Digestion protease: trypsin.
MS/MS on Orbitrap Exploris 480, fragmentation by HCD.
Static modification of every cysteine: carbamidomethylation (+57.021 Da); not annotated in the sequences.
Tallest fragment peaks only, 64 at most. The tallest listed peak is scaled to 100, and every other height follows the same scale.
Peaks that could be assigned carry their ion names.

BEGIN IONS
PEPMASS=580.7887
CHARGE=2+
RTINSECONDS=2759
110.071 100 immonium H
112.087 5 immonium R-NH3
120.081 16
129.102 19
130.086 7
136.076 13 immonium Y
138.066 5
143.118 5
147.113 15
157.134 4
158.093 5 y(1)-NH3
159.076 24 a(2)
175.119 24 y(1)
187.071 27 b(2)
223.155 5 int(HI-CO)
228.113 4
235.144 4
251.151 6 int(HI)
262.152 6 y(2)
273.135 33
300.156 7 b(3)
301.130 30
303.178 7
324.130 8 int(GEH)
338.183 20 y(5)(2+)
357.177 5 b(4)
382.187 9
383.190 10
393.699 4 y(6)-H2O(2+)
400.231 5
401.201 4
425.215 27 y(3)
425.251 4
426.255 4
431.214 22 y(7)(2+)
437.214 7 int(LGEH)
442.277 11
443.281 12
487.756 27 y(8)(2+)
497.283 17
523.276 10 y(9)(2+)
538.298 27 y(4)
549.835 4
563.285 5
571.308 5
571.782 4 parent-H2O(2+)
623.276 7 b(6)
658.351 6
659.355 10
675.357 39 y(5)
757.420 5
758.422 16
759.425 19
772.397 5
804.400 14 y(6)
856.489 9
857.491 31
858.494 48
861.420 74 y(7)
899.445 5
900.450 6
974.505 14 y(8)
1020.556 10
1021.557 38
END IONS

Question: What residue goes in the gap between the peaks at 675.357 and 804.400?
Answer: The residue matching the gap of 129.043 is glutamate (E), residue mass 129.043.

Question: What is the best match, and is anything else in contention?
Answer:
#1 DALGEHIYSR, 0.99

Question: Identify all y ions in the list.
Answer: y1, y2, y3, y4, y5, y6, y7, y8 and y9.

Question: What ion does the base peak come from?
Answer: Assignment for m/z 110.071: immonium H, i.e. the immonium ion of histidine.